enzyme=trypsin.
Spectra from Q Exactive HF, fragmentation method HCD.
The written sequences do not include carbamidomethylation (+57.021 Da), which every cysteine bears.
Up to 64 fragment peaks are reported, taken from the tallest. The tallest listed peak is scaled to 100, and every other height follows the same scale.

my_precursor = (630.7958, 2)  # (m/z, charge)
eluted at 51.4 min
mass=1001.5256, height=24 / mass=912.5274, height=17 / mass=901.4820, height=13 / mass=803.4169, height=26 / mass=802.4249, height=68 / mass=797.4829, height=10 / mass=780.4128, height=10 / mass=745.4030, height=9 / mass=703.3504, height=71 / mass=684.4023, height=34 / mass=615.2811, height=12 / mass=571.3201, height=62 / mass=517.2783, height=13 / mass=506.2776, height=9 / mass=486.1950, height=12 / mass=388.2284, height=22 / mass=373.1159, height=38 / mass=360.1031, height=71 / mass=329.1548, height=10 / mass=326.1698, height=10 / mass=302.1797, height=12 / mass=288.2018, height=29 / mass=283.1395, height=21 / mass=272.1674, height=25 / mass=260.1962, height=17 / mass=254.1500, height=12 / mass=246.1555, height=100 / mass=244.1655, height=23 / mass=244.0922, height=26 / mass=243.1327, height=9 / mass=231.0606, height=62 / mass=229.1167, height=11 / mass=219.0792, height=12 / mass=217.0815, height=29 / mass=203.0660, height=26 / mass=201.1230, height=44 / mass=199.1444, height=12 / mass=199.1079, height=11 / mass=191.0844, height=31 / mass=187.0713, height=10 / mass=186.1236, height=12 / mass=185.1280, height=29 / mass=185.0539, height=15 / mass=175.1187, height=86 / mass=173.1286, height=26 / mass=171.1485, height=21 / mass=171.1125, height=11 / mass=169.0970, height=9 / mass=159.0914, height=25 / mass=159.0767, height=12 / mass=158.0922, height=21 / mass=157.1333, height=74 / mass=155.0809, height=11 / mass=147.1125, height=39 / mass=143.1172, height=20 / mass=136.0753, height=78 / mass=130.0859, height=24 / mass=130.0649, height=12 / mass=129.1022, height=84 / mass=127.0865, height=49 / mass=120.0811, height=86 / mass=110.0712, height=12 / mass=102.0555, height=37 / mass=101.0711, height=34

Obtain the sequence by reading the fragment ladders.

The precursor is at m/z 630.7958, its charge is 2+, and its neutral mass is 1259.577 Da.

Take water plus a proton (19.018) as the start and read the y series from the C-terminus:
y1 175.1187: +156.1009 = R
y3 388.2284: +213.1097 = a gap that fits G + R, or N + V (order open)
y4 517.2783: +129.0499 = E
y5 703.3504: +186.0721 = W
y6 802.4249: +99.0745 = V
y7 901.4820: +99.0571 = V
Last y ion to MH+: 359.10 = an unassigned stretch

Series: b; read from: N-terminus; start: a proton (1.007):
b2 231.0606: +230.0533 = tentatively D + D
b3 360.1031: +129.0425 = E

What the steps support is [230.0533]EVVWE[213.1097]R; they leave the rest open.

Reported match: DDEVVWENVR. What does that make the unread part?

230.0533 = DD (calculated 230.054)
213.1097 = NV (calculated 213.111)
Whole peptide: calculated 1259.578 Da, measured 1259.577.

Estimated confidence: almost certain
Fragment ions:
- imm(E), 102.0555
- y1-17, 158.0922
- imm(W), 159.0914
- y1, 175.1187
- a2, 203.0660
- b2, 231.0606
- b3, 360.1031
- y3, 388.2284
- y4, 517.2783
- y5, 703.3504
- y6, 802.4249
- y7, 901.4820